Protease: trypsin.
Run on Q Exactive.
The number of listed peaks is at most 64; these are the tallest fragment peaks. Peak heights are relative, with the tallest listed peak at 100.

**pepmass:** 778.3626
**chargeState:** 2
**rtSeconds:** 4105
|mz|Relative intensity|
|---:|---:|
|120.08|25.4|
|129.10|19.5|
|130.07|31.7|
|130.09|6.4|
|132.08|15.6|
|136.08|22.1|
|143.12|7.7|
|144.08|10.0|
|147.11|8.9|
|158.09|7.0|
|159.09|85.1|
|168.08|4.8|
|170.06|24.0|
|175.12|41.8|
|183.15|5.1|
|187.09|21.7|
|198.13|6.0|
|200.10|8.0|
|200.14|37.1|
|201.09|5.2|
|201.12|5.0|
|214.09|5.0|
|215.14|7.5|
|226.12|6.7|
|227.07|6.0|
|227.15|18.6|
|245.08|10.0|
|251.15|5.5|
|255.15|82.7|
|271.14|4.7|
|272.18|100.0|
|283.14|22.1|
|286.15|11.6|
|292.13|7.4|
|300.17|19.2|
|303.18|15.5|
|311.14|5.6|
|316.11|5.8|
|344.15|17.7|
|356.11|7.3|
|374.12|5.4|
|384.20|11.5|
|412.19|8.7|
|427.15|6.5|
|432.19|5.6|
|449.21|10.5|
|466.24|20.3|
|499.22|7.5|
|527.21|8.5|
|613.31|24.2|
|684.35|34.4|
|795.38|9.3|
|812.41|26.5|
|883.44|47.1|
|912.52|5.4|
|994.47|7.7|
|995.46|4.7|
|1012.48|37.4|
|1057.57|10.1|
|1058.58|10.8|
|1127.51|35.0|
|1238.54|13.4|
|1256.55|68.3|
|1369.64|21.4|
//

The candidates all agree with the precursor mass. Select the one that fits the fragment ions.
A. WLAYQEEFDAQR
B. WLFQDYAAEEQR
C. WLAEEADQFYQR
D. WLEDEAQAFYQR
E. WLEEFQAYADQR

Option D, WLEDEAQAFYQR.

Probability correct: 0.99
Fragment assignments: 120.08 = imm(F), 136.08 = imm(Y), 158.09 = y1-NH3, 159.09 = imm(W), 175.12 = y1, 200.10 = int AQ, 201.09 = int EA, 227.07 = int ED-H2O, 245.08 = int ED, 271.14 = int AQA, 272.18 = a2, 286.15 = y2-NH3, 292.13 = int YQ, 300.17 = b2, 303.18 = y2, 316.11 = int DEA, 356.11 = int EDE-H2O, 374.12 = int EDE, 449.21 = y3-NH3, 466.24 = y3, 613.31 = y4, 684.35 = y5, 795.38 = y6-NH3, 812.41 = y6, 883.44 = y7, 994.47 = y8-H2O, 995.46 = y8-NH3, 1012.48 = y8, 1127.51 = y9, 1238.54 = y10-H2O, 1256.55 = y10, 1369.64 = y11